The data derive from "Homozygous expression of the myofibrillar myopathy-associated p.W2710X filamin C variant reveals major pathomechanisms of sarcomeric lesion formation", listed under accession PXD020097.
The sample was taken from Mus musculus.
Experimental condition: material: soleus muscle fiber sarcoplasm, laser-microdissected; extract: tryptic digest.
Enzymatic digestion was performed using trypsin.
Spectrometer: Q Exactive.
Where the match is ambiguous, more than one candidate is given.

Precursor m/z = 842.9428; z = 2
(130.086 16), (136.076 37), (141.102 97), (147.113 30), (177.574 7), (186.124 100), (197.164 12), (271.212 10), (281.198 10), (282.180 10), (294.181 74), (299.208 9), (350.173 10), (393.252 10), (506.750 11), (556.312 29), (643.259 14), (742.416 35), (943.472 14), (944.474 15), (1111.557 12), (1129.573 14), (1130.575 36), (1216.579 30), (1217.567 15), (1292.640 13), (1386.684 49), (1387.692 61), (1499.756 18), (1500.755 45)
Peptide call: (+57.02)-KLGLTEEDSVYVFK (favoured) / K(+57.02)LGLTEEDSVYVFK (outside chance)
Organism: Mus musculus
Identified fragments for the first candidate: 147.113 y1, 294.181 y2, 393.252 y3, 556.312 y4, 742.416 y6, 1216.579 y10, 1386.684 y12, 1499.756 y13, 186.124 b1, 299.208 b2, 943.472 b8, 1129.573 b10, 1292.640 b11, 130.086 y1-17, 281.198 b2-18, 282.180 b2-17, 506.750 b9-18^2, 1111.557 b10-18, 271.212 a2, 350.173 SVY internal, 136.076 imm Y, 944.474 b8 iso1, 1387.692 y12 iso1